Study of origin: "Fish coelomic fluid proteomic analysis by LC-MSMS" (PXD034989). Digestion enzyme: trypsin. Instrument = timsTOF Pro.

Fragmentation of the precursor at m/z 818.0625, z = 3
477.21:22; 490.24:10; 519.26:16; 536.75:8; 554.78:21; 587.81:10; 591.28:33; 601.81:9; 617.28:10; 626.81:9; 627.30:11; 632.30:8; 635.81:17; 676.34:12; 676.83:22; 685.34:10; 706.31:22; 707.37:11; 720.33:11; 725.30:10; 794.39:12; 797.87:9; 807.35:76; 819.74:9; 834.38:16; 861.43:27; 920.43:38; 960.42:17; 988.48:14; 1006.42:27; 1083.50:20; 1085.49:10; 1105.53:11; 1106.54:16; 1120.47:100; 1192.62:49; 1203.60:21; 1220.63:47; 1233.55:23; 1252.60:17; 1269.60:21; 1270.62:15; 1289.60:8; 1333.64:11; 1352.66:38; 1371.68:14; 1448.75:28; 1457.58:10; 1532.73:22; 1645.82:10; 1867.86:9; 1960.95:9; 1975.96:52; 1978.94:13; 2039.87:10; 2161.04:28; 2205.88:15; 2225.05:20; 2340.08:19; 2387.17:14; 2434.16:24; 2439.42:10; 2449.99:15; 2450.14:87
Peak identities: 490.24 -> y4 | 591.28 -> y5 +T | 706.31 -> y6 +D | 807.35 -> y7 +T | 920.43 -> y8 +L | 1083.50 -> y9 +Y | 1269.60 -> y11 +SV | 1975.96 -> y18 | 988.48 -> y18^2 | 2161.04 -> y20 +AN | 477.21 -> b4 | 1270.62 -> b12 | 635.81 -> b12^2 | 685.34 -> b13^2 +V | 1532.73 -> b14 +Y | 1645.82 -> b15 +L | 1252.60 -> b12-18 | 626.81 -> b12-18^2 | 627.30 -> b12-17^2 | 1352.66 -> b13-17 | 676.34 -> b13-18^2 | 676.83 -> b13-17^2
Proposed peptide: YQANPPKPTDASVYLTDTPDMK
Certainty: strong
Close rivals: nothing close
Mods: none
Molecular formula: C108H166N26O37S
Precursor mass error: +1.2 ppm
Intensity explained: 39%
Bond coverage: 10 of 21
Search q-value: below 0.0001
Residues the ladder does not order: Y1-Q2, A3-N4, P5-A11, P19-K22